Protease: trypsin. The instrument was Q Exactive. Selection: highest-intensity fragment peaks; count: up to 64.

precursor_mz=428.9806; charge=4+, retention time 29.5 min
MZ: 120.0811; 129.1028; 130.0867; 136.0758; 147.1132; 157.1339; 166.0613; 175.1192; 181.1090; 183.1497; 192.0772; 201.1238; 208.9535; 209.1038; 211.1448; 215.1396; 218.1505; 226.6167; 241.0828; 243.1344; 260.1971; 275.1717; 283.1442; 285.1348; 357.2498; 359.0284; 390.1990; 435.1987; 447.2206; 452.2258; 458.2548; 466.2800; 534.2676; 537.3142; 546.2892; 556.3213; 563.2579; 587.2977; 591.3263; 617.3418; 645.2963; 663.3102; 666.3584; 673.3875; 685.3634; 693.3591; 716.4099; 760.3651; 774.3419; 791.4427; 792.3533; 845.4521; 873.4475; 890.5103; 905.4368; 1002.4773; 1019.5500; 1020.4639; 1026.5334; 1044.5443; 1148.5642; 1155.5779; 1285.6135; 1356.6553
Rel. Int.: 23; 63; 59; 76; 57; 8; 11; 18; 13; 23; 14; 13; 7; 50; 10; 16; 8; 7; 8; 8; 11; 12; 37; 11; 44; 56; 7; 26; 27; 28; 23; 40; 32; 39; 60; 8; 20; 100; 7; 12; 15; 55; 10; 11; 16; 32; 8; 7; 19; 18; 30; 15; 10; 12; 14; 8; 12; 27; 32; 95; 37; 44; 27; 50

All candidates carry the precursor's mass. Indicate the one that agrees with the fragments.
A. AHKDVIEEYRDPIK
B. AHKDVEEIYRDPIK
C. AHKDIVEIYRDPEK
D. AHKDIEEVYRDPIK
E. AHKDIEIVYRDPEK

AHKDIEEVYRDPIK, option D.

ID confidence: 0.99
Peak labels:
147.1132  y1
260.1971  y2
357.2498  y3
791.4427  y6
890.5103  y7
1019.5500  y8
209.1038  b2
452.2258  b4
226.6167  b4++
1356.6553  b11
129.1028  y1-H2O
130.0867  y1-NH3
435.1987  b4-NH3
905.4368  b8-NH3
534.2676  b9-H2O++
181.1090  a2
136.0758  Y immonium